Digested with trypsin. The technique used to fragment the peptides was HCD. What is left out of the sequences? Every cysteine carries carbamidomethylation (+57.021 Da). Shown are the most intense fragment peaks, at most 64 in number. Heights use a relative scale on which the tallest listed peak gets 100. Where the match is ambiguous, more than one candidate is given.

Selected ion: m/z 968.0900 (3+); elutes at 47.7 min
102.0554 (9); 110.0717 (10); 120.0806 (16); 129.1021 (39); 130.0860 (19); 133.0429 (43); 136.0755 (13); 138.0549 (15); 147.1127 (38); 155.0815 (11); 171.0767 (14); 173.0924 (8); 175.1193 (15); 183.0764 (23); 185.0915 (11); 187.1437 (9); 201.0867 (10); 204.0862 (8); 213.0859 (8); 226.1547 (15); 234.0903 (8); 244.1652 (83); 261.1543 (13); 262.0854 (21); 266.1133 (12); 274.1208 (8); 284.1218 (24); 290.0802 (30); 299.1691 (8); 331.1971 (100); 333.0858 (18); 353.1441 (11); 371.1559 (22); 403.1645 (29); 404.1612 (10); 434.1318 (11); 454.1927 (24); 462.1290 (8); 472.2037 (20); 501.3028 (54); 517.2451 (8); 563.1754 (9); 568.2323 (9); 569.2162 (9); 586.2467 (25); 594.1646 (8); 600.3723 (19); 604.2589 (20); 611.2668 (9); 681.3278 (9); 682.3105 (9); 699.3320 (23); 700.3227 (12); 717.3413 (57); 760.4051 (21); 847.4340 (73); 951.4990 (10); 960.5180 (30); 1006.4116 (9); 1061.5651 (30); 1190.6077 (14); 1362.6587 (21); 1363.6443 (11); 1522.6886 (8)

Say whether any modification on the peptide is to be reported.
Yes: acetylation on the N-terminus.

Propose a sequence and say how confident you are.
{"(+42.01)-ASTSTNICELCTCGDETLSCVGLSPK": "99%"}

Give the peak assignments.
147.1127 [y1 +K], 244.1652 [y2 +P], 331.1971 [y3 +S], 501.3028 [y5 +GL], 600.3723 [y6 +V], 760.4051 [y7 +C], 847.4340 [y8 +S], 960.5180 [y9 +L], 1061.5651 [y10 +T], 1190.6077 [y11 +E], 1362.6587 [y13 +GD], 1522.6886 [y14 +C], 201.0867 [b2 +(+42.01)-AS], 604.2589 [b6], 717.3413 [b7 +I], 1006.4116 [b9 +CE], 129.1021 [y1-H2O], 130.0860 [y1-NH3], 226.1547 [y2-H2O], 183.0764 [b2-H2O], 284.1218 [b3-H2O], 371.1559 [b4-H2O], 472.2037 [b5-H2O], 586.2467 [b6-H2O], 699.3320 [b7-H2O], 173.0924 [a2], 185.0915 [internal-SP], 234.0903 [internal-CT-CO], 262.0854 [internal-CT], 274.1208 [internal-IC], 290.0802 [internal-CE], 333.0858 [internal-CGD], 403.1645 [internal-ICE], 404.1612 [internal-SCVG], 434.1318 [internal-TCGD], 462.1290 [internal-CGDE], 102.0554 [imm E], 133.0429 [imm C(cam)]

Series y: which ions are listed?
y1, y2, y3, y5, y6, y7, y8, y9, y10, y11, y13 and y14.

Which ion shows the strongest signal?
m/z 331.1971, ion y3, the last 3 residues (SPK), charge 1+.